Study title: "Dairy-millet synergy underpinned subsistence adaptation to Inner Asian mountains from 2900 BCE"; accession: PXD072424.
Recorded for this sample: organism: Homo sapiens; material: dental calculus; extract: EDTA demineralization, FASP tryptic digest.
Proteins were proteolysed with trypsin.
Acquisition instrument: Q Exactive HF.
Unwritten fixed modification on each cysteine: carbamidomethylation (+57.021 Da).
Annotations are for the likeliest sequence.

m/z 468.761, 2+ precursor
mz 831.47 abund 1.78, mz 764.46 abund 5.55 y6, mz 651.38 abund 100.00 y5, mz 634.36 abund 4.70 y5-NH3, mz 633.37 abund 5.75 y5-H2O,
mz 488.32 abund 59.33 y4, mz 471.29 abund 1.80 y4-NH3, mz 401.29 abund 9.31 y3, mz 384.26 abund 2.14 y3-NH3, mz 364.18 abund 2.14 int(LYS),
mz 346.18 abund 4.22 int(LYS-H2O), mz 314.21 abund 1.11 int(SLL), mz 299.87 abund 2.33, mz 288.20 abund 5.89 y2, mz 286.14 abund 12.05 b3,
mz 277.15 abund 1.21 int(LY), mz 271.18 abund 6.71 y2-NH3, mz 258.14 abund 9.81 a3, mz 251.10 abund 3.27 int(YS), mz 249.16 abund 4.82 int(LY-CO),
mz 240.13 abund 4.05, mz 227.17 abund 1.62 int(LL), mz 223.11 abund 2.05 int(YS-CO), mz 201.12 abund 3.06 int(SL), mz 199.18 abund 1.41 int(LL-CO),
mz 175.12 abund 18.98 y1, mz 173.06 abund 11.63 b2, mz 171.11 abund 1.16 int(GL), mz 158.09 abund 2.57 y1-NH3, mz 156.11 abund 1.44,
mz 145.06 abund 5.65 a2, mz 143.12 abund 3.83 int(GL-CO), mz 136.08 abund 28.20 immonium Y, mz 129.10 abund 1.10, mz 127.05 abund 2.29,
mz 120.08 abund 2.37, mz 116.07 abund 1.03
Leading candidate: DGLYSLLR
Confidence in the match: confident
Other candidates: none
Modified residues: none
Formula: C42H69N11O13
Calculated monoisotopic mass: 935.5076 Da
Cleavages seen: 6 of 7
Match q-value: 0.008
Neutral mass: 935.507 Da
Residues whose order the peaks leave open: D1-G2